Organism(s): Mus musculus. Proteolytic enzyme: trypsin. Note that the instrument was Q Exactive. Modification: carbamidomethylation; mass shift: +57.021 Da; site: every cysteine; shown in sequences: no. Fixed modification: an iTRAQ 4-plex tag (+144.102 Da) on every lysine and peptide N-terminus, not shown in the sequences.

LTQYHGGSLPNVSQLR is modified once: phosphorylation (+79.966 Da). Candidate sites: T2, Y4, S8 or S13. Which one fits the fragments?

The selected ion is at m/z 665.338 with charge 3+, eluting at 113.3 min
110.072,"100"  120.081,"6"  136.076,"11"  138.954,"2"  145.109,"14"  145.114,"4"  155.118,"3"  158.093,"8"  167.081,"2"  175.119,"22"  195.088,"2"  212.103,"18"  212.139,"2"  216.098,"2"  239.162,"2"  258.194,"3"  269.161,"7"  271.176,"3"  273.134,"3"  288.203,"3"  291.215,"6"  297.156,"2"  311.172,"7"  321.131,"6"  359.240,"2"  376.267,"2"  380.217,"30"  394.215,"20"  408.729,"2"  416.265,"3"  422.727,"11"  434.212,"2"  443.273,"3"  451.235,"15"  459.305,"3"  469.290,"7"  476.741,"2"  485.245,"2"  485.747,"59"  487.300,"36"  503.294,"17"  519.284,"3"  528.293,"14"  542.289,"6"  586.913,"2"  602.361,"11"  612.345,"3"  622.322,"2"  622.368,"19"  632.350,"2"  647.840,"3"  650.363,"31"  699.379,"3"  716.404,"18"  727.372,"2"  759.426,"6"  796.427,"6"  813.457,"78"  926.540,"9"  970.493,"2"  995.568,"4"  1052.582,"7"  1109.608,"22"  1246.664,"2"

The site is S8, that is, LTQYHGGS[Phospho]LPNVSQLR. A fit to b_5++ at 394.215, b_7++ at 451.235 and b_4+ at 650.363 is obtained with S8 and not with Y4. y_4+ at 503.294, y_6+ at 716.404 and y_7+ at 813.457 will fit S8 but will not fit S13. Modification at S8 explains b_5++ at 394.215, b_3+ at 487.300 and b_4+ at 650.363; modification at T2 does not.

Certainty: confident
Explained peaks: 110.072: immonium H, 813.457: y_7+, 485.747: b_8-H3PO4++, 487.300: b_3+, 650.363: b_4+, 175.119: y_1+, 1109.608: y_11-H3PO4+, 394.215: b_5++, 622.368: a_4+, 212.103: internal PN, 716.404: y_6+, 503.294: y_4+, 451.235: b_7++, 145.109: whole tag, 602.361: y_5+, 422.727: b_6++, 136.076: immonium Y, 926.540: y_8+, 158.093: y_1-NH3+, 469.290: b_3-H2O+, 1052.582: y_10-H3PO4+, 311.172: internal PNV, 542.289: b_9-H3PO4++, 796.427: y_7-NH3+, 995.568: y_9-H3PO4+, 459.305: a_3+, 271.176: y_2-NH3+, 258.194: b_1+, 288.203: y_2+, 699.379: y_6-NH3+, 647.840: b_11-H3PO4++, 416.265: y_3+, 195.088: internal HG, 1246.664: y_12-H3PO4+, 970.493: b_8-H3PO4+, 359.240: b_2+, 216.098: internal SQ, 632.350: b_4-H2O+